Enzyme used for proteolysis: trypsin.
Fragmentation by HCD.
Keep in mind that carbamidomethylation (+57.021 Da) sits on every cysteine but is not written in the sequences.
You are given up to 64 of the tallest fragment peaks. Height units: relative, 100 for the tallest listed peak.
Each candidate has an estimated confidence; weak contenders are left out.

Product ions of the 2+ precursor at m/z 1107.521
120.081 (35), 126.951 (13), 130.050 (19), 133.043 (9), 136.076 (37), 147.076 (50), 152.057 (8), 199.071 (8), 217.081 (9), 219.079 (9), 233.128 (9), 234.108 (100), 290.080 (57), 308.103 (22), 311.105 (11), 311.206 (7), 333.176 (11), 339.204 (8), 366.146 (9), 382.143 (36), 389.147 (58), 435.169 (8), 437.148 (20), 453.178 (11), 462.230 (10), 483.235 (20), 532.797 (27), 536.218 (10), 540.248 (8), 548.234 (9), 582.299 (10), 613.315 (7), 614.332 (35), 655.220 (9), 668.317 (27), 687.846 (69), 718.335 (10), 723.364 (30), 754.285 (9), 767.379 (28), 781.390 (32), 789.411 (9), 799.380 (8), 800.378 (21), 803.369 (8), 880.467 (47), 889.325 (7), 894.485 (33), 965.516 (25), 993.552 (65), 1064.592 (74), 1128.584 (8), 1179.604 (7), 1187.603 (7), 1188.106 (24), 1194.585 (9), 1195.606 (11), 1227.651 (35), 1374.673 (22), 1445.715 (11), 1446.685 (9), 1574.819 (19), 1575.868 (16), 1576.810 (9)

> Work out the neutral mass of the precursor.
Result 2213.027 Da; calc: (m/z − 1.00728) × 2.

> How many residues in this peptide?
Peptide length = 20 residues.

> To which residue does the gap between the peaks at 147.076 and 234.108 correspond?
The gap is 87.032, which matches serine (S), residue mass 87.032.

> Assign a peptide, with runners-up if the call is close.
VPAAGWGQILAYM(+15.99)AFCEVSQ
Assignment confidence: 98%

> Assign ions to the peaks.
120.081 [F immonium], 130.050 [y1-NH3], 133.043 [C(cam) immonium], 136.076 [Y immonium], 147.076 [y1], 217.081 [y2-NH3], 219.079 [internal M(+15.99)A], 234.108 [y2], 290.080 [internal CE], 308.103 [internal FC], 311.105 [internal YM(+15.99)], 311.206 [a4], 333.176 [y3], 339.204 [b4], 366.146 [internal M(+15.99)AF], 382.143 [internal AYM(+15.99)], 389.147 [internal CEV], 437.148 [internal FCE], 453.178 [internal AYM(+15.99)A], 483.235 [internal PAAGW], 536.218 [internal FCEV], 582.299 [b6], 767.379 [b8], 880.467 [b9], 993.552 [b10], 1064.592 [b11], 1227.651 [b12], 1374.673 [b13], 1445.715 [b14]

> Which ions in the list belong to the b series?
b4, b6, b8, b9, b10, b11, b12, b13 and b14.

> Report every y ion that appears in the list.
y1, y2 and y3.

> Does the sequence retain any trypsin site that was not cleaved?
There are none.